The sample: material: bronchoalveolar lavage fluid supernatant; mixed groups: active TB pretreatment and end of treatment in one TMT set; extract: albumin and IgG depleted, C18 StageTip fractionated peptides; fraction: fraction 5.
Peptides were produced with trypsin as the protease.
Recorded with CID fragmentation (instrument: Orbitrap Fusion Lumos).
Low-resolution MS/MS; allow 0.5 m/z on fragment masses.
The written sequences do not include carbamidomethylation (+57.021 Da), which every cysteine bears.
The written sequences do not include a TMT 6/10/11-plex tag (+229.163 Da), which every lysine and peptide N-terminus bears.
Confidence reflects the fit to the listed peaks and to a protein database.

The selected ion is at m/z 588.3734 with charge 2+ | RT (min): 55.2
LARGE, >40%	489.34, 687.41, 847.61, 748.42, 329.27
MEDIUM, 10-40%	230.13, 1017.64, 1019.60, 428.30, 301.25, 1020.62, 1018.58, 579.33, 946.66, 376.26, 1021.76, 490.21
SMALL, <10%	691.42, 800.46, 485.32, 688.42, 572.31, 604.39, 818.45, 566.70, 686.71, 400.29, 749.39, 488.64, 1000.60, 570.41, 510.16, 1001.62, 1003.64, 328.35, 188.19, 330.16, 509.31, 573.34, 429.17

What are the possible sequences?
VVGSDLK (99%)

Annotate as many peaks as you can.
{"376.26": "y1", "489.34": "y2", "604.39": "y3", "691.42": "y4", "748.42": "y5", "847.61": "y6", "329.27": "b1", "428.30": "b2", "485.32": "b3", "572.31": "b4", "687.41": "b5", "800.46": "b6", "301.25": "a1", "400.29": "a2", "579.33": "precursor-H2O 2+", "429.17": "b2 iso1", "490.21": "y2 iso1", "573.34": "b4 iso1", "688.42": "b5 iso1", "749.39": "y5 iso1"}

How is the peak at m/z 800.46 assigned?
Ion b6 is the peak at m/z 800.46: the first 6 residues (VVGSDL), charge 1+.